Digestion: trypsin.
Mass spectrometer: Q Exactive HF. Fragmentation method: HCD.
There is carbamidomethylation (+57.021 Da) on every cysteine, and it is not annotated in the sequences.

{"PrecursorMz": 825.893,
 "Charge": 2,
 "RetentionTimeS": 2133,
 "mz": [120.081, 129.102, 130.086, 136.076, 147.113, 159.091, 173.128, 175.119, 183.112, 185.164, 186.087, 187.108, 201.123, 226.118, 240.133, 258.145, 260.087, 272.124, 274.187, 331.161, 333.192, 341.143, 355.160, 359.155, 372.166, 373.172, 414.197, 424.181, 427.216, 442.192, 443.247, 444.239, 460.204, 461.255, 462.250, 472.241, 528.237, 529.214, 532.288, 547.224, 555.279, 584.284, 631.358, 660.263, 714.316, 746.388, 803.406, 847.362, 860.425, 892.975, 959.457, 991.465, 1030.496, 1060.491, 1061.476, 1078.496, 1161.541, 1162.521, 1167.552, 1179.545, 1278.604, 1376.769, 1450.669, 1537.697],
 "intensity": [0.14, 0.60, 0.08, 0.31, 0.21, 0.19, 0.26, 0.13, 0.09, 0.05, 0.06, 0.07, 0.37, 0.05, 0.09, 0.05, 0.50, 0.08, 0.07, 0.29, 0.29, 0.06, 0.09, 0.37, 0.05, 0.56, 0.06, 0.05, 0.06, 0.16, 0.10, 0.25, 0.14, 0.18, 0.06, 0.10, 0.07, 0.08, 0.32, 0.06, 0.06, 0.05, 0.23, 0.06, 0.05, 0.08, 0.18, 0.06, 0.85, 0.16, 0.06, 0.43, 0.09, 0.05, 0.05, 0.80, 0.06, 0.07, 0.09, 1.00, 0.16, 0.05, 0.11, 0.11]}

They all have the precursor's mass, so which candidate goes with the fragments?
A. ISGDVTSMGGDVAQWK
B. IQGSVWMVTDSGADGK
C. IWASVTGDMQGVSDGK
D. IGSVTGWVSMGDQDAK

Final answer: A, ISGDVTSMGGDVAQWK.

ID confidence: confident, 99%
Peak annotations: 129.10 is y1-H2O+, 130.09 is y1-NH3+, 147.11 is y1+, 159.09 is imm W, 173.13 is a2+, 183.11 is b2-H2O+, 201.12 is b2+, 240.13 is b3-H2O+, 258.15 is b3+, 260.09 is internal SGD, 272.12 is internal GDV, 333.19 is y2+, 355.16 is b4-H2O+, 359.16 is internal SGDV, 373.17 is b4+, 414.20 is internal DVAQ, 461.26 is y3+, 472.24 is b5+, 532.29 is y4+, 555.28 is b6-H2O+, 631.36 is y5+, 746.39 is y6+, 803.41 is y7+, 860.43 is y8+, 991.47 is y9+, 1060.49 is y10-H2O+, 1061.48 is y10-NH3+, 1078.50 is y10+, 1161.54 is y11-H2O+, 1162.52 is y11-NH3+, 1179.55 is y11+, 1278.60 is y12+, 1450.67 is y14+, 1537.70 is y15+